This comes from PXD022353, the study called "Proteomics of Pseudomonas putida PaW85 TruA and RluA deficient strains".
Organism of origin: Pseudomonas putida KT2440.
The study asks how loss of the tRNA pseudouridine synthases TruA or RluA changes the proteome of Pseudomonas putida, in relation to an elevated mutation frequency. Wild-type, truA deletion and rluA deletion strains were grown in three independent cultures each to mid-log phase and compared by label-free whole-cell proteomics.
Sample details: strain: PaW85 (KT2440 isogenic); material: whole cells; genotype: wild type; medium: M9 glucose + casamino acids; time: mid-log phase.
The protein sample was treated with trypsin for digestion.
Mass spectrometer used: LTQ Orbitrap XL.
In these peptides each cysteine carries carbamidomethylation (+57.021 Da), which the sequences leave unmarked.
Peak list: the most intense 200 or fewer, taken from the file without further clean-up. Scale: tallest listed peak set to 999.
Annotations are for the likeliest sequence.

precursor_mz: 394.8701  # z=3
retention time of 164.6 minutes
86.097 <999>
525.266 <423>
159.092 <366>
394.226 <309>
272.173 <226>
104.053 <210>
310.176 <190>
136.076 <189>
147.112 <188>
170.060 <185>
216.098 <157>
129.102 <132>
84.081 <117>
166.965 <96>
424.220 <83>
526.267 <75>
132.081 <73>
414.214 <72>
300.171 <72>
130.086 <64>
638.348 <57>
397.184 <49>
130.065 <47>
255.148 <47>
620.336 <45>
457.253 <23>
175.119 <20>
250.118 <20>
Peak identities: 147.112 -> y1 +K | 310.176 -> y2 +Y | 424.220 -> y3 +N | 525.266 -> y4 +T | 638.348 -> y5 +L | 300.171 -> b2 +WL | 414.214 -> b4 +GG | 129.102 -> y1-H2O | 130.086 -> y1-NH3 | 620.336 -> y5-H2O | 272.173 -> a2 | 216.098 -> internal TN | 84.081 -> imm. K-NH3 | 86.097 -> imm. L/I | 104.053 -> imm. M | 136.076 -> imm. Y | 159.092 -> imm. W | 526.267 -> y4 M+1
Interpretation: WLGGMLTNYK
Confidence: 0.99
PTMs: none | Monoisotopic mass: 1181.5903 Da | Precursor mass error: -1.6 ppm | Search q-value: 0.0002 | Protein: Small ribosomal subunit protein uS2 (rpsB, Q88MI0) | Location: 96-105 | Observed mass: 1181.588 Da